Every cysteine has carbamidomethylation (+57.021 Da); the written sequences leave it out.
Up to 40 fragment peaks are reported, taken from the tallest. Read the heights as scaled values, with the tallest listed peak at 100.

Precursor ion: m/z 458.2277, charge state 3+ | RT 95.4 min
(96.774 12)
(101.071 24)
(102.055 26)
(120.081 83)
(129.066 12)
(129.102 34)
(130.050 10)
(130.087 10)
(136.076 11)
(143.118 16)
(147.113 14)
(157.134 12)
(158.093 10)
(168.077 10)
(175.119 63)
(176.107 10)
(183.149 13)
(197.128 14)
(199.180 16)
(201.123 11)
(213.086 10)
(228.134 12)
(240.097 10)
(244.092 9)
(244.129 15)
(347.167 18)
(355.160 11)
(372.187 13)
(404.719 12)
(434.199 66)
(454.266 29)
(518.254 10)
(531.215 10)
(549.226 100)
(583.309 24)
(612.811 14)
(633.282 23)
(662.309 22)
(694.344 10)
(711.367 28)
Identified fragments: y1 = 175.119, y3 = 347.167, y4 = 434.199, y5 = 549.226, y6 = 662.309, b2 = 244.129, b4 = 454.266, b5 = 583.309, b6 = 711.367, y1-NH3 = 158.093, y5-H2O = 531.215, b6-NH3 = 694.344, DP internal = 213.086, immonium Q = 101.071, immonium E = 102.055
Peptide call: KDPLEQIDSGDR
Estimated probability: 99%
Modifications: none | Calculated mass: 1371.6630 Da | Precursor error: -1.3 ppm | Backbone bonds with an ion: 8 of 11 | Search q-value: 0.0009 | Neutral mass: 1371.661 Da | Residues whose order the peaks leave open: K1-D2, P3-L4, G10-D11

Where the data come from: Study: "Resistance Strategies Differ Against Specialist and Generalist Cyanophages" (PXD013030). Conditions of this sample: organism: Synechococcus; treatment: cyanophage infection. Enzymatic digestion was performed using trypsin. Setup: Q Exactive, HCD.